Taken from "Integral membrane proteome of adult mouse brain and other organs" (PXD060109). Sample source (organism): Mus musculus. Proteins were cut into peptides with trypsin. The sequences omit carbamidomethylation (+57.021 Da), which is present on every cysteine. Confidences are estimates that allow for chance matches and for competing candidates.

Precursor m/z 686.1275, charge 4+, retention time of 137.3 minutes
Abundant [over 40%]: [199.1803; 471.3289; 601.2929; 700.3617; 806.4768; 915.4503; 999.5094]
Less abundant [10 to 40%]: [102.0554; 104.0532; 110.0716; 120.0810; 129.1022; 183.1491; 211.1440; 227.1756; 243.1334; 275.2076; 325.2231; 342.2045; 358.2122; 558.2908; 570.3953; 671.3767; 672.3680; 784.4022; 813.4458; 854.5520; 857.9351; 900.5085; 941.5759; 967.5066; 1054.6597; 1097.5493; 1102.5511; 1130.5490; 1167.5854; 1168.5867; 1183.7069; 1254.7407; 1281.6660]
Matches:
#1 SRDIEVLEGMPLFAELSGNLVPVKK: 99%
Elemental formula: C123H205N31O37S
Calculated monoisotopic mass: 2740.4833 Da
Matched intensity: 76%
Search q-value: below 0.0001
Observed mass: 2740.481 Da
Order not shown by the fragments: S1-E5, P11-F13, G18-L20, P22-V23
Peak assignments:
* 102.0554 = immonium E
* 104.0532 = immonium M
* 120.0810 = immonium F
* 129.1022 = y1-H2O+
* 183.1491 = PL-CO internal
* 211.1440 = PL internal
* 243.1334 = IE internal
* 275.2076 = y2+
* 325.2231 = PVK internal
* 342.2045 = IEV internal
* 358.2122 = PLF internal
* 471.3289 = y4+
* 558.2908 = PLFAE internal
* 570.3953 = y5+
* 601.2929 = b5+
* 671.3767 = PLFAEL internal
* 672.3680 = a6+
* 700.3617 = b6+
* 806.4768 = y15++
* 813.4458 = b7+
* 854.5520 = y8+
* 900.5085 = y17++
* 941.5759 = y9+
* 999.5094 = b9+
* 1054.6597 = y10+
* 1102.5511 = a10+
* 1130.5490 = b10+
* 1183.7069 = y11+
* 1254.7407 = y12+